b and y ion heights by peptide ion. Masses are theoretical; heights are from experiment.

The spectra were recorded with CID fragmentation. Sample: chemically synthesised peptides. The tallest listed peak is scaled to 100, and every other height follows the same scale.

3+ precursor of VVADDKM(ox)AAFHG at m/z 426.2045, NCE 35
180.587/0.1 y3++
199.144/7.7 b2+
213.098/0.3 y2+
216.106/0.1 y4++
251.624/0.1 y5++
270.181/0.5 b3+
314.669/0.1 b6++
325.142/0.5 y6++
360.167/0.4 y3+
385.208/0.7 b4+
388.186/0.5 b7++
389.189/0.5 y7++
431.204/0.1 y4+
446.703/4.8 y8++
459.223/0.1 b9++
500.235/0.2 b5+
502.241/1.8 y5+
504.216/3.3 y9++
532.758/0.1 b10++
539.735/100.0 y10++
589.269/5.4 y11++
601.287/0.1 b11++
628.330/0.3 b6+
649.276/0.3 y6+
775.365/0.1 b7+
777.371/0.1 y7+
846.403/0.1 b8+
892.398/0.1 y8+

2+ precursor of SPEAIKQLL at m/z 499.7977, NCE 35
185.092/21.4 b2+
245.186/30.2 y2+
251.173/1.2 y4++
307.715/1.2 y5++
314.135/30.7 b3+
343.234/1.6 y6++
373.245/9.6 y3+
377.708/18.0 b7++
385.172/55.5 b4+
407.755/4.7 y7++
434.250/100.0 b8++
456.282/40.9 y8++
614.424/60.1 y5+
626.351/17.0 b6+
685.461/44.0 y6+
754.409/62.5 b7+
814.503/28.3 y7+
867.493/57.1 b8+
911.556/0.3 y8+

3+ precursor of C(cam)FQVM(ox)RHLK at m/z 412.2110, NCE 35
147.113/23.4 y1+
199.132/1.9 y3++
260.197/6.7 y2+
277.182/3.4 y4++
308.106/12.7 b2+
350.700/11.0 y5++
397.256/56.8 y3+
400.234/100.0 y6++
436.165/8.3 b3+
464.263/56.0 y7++
488.218/14.3 b7++
535.233/9.9 b4+
537.797/41.3 y8++
544.760/43.7 b8++
553.357/38.4 y4+
682.269/0.9 b5+
700.392/1.0 y5+
799.461/0.7 y6+
838.370/0.1 b6+
975.429/0.7 b7+

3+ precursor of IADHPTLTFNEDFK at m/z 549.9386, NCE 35
185.128/11.7 b2+
205.108/0.2 y3++
219.111/1.3 b4++
269.629/0.4 y4++
294.181/64.9 y2+
300.155/2.9 b3+
318.161/8.4 b6++
326.650/7.2 y5++
374.703/9.2 b7++
400.185/52.4 y6++
409.208/14.7 y3+
425.227/21.6 b8++
437.214/16.3 b4+
450.709/47.4 y7++
498.761/25.1 b9++
507.251/6.0 y8++
538.251/77.8 y4+
555.783/0.9 b10++
606.301/27.6 y10++
620.304/11.8 b11++
635.315/19.5 b6+
652.294/99.0 y5+
674.830/1.3 y11++
677.817/37.4 b12++
732.344/87.6 y12++
748.399/46.4 b7+
751.352/8.4 b13++
767.862/100.0 y13++
799.362/75.6 y6+
849.446/42.6 b8+
900.410/33.9 y7+
996.515/7.1 b9+
1013.494/6.1 y8+
1110.558/0.9 b10+
1211.594/1.7 y10+

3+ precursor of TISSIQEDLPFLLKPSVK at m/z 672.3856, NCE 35
215.139/63.2 b2+
246.181/3.2 y2+
302.171/21.9 b3+
336.226/1.8 y6++
389.203/5.8 b4+
392.768/2.7 y7++
430.266/27.3 y4+
466.302/30.3 y8++
502.287/17.3 b5+
514.829/46.8 y9++
558.361/21.2 y5+
571.371/84.9 y10++
628.884/54.9 y11++
630.346/56.8 b6+
671.445/0.7 y6+
693.406/100.0 y12++
759.388/8.8 b7+
784.529/8.9 y7+
793.445/5.4 b14++
874.415/17.2 b8+
885.488/4.6 b16++
931.598/4.1 y8+
935.022/12.2 b17++
987.499/7.1 b9+
1028.650/13.5 y9+
1084.552/18.8 b10+
1141.734/10.2 y10+
1231.620/3.8 b11+
1256.761/0.2 y11+
1344.705/0.9 b12+
1385.804/1.3 y12+

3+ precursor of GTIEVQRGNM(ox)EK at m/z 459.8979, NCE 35
138.581/0.1 y2++
147.113/0.6 y1+
159.076/9.3 b2+
212.099/0.1 y3++
269.121/0.2 y4++
272.160/2.0 b3+
297.631/0.1 y5++
421.230/1.4 b8++
439.711/42.1 y7++
478.251/0.2 b9++
500.271/4.0 b5+
537.234/1.0 y4+
594.255/7.3 y5+
610.309/100.0 y10++
616.290/1.8 b11++
628.330/1.1 b6+
660.832/0.1 y11++
750.356/0.2 y6+
784.431/0.1 b7+
841.453/0.1 b8+
878.415/0.1 y7+
955.496/0.1 b9+
977.483/0.1 y8+
1102.531/0.1 b10+